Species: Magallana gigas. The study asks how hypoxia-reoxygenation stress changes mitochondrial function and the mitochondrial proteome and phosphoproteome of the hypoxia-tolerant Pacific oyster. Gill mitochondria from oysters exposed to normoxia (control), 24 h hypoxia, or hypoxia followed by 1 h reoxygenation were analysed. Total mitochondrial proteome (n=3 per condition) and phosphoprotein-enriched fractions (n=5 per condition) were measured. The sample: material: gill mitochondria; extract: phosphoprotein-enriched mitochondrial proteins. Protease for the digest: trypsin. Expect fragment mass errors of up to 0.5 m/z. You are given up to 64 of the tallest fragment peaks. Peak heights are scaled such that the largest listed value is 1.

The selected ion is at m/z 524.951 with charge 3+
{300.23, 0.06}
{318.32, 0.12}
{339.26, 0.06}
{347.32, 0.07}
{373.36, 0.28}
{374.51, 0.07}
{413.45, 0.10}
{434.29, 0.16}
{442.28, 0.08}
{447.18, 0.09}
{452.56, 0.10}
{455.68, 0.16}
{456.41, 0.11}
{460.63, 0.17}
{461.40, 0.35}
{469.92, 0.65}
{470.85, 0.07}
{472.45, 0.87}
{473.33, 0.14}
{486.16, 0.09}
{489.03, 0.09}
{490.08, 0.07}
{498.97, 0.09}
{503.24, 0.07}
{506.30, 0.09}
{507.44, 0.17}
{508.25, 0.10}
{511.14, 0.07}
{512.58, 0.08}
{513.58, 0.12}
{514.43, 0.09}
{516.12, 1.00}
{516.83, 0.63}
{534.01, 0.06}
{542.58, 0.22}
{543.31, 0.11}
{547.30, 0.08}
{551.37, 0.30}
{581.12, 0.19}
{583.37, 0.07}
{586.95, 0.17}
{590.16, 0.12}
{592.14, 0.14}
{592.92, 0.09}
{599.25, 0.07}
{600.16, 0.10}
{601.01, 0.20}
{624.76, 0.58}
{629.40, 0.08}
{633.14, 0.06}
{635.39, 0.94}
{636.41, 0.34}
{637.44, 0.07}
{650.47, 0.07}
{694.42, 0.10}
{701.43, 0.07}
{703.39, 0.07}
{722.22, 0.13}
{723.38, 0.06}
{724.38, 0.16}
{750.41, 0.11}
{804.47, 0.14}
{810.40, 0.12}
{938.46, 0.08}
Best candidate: KANGPDQNLYVVVR 90%
Chemical formula: C69H113N21O21; Monoisotopic mass: 1571.8420 Da; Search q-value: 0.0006; From protein: Mitochondria-eating protein C-terminal domain-containing protein (A0A8W8KMA0); Protein positions: 309-322
Assigned peaks: 373.36 is y3; 472.45 is y4; 635.39 is y5; 318.32 is y5++; 583.37 is b6; 413.45 is b8++; 938.46 is b9; 469.92 is b9++; 551.37 is b10++; 601.01 is b11++; 650.47 is b12++; 347.32 is b7-H2O++; 374.51 is y3 iso1; 473.33 is y4 iso1; 636.41 is y5 iso1